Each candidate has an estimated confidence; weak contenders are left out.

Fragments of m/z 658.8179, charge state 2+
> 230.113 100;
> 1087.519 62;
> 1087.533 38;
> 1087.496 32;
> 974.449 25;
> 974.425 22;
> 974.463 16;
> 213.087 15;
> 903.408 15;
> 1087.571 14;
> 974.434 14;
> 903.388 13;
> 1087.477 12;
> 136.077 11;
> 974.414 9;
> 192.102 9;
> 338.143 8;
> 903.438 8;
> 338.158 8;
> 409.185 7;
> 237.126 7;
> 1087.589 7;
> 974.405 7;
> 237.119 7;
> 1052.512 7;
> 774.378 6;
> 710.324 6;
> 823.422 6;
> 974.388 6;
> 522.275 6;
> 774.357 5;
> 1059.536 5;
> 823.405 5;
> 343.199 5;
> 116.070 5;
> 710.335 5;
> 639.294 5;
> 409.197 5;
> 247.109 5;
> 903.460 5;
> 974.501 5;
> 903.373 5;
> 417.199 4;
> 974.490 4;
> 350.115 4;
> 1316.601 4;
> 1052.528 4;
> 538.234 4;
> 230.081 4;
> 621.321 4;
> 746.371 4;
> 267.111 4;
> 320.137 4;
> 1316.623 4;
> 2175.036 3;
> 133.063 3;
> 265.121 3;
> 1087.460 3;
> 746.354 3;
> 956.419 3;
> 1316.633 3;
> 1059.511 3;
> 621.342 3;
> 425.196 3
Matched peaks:
133.063,y1
136.077,Y immonium
213.087,y2-NH3
230.113,y2
237.126,a2
247.109,b2-H2O
265.121,b2
267.111,internal HE
320.137,internal AHE-H2O
338.143,internal AHE
343.199,y3
350.115,b3-H2O
409.185,internal AHEA
417.199,y8-NH3++
746.371,a7
774.357,b7
903.408,b8
956.419,b9-H2O
974.434,b9
1052.512,y10
1059.536,a10
1087.519,b10
1316.623,precursor
Plausible peptides:
1) YTCVVAHEALPN (0.99)
Modified residues: none | Calculated monoisotopic mass: 1315.6231 Da | Share of listed intensity explained: 47% | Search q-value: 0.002 | Observed mass: 1315.621 Da

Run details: Taxon: Homo sapiens. The sample: run type: fraction series; strain: IHW09072; material: HLA-homozygous B lymphoblastoid cells; medium: RPMI with 15% fetal bovine serum and sodium pyruvate; extract: HLA-DQ-bound peptides (SPVL3 antibody affinity eluate); fraction: RP-HPLC fraction 19. Peptides analyzed as is, no protease digest. The spectra were recorded on TripleTOF 5600.